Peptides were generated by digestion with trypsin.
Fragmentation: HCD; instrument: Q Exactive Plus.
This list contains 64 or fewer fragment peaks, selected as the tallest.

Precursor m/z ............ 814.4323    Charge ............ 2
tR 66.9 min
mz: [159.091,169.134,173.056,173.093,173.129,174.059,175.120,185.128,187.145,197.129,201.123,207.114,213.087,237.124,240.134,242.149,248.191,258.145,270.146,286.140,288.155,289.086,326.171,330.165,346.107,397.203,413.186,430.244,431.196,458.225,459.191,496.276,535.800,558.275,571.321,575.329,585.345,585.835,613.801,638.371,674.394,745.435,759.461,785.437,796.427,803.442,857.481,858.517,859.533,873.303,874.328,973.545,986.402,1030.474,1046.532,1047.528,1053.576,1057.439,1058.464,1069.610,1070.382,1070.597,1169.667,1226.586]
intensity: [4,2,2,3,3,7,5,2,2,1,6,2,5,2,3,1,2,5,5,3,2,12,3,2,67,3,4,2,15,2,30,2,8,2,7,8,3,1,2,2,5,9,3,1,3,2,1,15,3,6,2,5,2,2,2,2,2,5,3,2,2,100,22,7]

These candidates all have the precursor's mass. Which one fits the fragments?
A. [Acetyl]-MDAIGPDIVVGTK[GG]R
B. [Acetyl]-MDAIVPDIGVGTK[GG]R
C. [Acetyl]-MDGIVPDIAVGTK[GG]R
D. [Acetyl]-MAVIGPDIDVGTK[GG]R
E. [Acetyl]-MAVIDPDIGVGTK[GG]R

C, that is, [Acetyl]-MDGIVPDIAVGTK[GG]R. Series b and y, matched ions: 5 for A, 5 for B, 13 for C, 4 for D and 4 for E.

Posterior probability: 0.99
Fragment assignments: 175.120 (y1) | 575.329 (y4) | 674.394 (y5) | 745.435 (y6) | 858.517 (y7) | 973.545 (y8) | 1070.597 (y9) | 535.800 (y9++) | 1169.667 (y10) | 174.059 (b1) | 289.086 (b2) | 346.107 (b3) | 459.191 (b4) | 1053.576 (y9-NH3) | 431.196 (a4) | 169.134 (internal VP-CO) | 173.056 (internal DG) | 185.128 (internal IA) | 197.129 (internal VP) | 213.087 (internal PD) | 240.134 (internal VGT-H2O) | 258.145 (internal VGT) | 286.140 (internal DGI) | 326.171 (internal PDI) | 496.276 (internal PDIAV)